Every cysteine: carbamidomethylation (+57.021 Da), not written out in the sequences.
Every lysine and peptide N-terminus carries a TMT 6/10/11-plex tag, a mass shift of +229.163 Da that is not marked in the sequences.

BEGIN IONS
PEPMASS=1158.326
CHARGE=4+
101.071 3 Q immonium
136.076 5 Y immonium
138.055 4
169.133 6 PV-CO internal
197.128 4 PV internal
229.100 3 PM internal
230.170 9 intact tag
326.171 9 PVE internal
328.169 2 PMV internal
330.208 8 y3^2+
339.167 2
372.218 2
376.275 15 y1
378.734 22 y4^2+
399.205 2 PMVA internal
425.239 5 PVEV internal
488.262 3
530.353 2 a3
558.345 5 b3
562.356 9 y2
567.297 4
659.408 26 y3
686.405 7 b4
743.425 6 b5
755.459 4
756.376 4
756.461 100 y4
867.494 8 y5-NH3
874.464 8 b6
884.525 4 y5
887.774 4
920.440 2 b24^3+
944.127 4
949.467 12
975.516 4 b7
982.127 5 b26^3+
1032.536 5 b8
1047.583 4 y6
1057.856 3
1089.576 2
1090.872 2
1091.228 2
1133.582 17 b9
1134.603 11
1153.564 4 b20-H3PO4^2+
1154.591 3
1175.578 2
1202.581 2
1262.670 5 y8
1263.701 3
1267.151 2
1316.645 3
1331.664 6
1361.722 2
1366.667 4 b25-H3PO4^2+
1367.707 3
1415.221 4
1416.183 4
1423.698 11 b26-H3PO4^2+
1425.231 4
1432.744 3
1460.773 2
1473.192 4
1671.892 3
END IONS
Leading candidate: TNIQGMTGTPMVAAS(+79.97)PERHDGGLQANPVEVQSYQPPWK
ID confidence: 98%
Modifications: phosphorylation on S15 | Formula: C193[13C]8H316N53[15N]2O64PS2 | Calculated mass: 4629.2551 Da | Share of listed intensity explained: 74% | Cleavages seen: 16 of 37 | Protein match: Insulin gene enhancer protein ISL-1 (Isl1, P61374) | Precursor neutral mass: 4629.275 Da | Order not shown by the fragments: T1-I3, P10-Q24, A25-N26, P27-V30, Q31-S32

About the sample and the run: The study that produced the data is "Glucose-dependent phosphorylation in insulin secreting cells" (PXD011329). The sample was prepared from Rattus norvegicus. RIPA lysis, TCEP reduction, iodoacetamide alkylation, methanol/chloroform precipitation, trypsin/LysC digestion, TMT10plex labelling and pooling, TiO2 phosphopeptide enrichment; nano RP-LC MS/MS on an LTQ Orbitrap Elite with C18 PepMap columns. Sample details: strain: INS-1E; material: cell lysate; medium: Krebs-Ringer bicarbonate HEPES buffer; extract: TiO2 phosphopeptide-enriched; multiplexed conditions: high glucose 16.7 mM and low glucose 2.5 mM at 5, 30 and 60 min. Protease for the digest: trypsin. Run on LTQ Orbitrap Elite.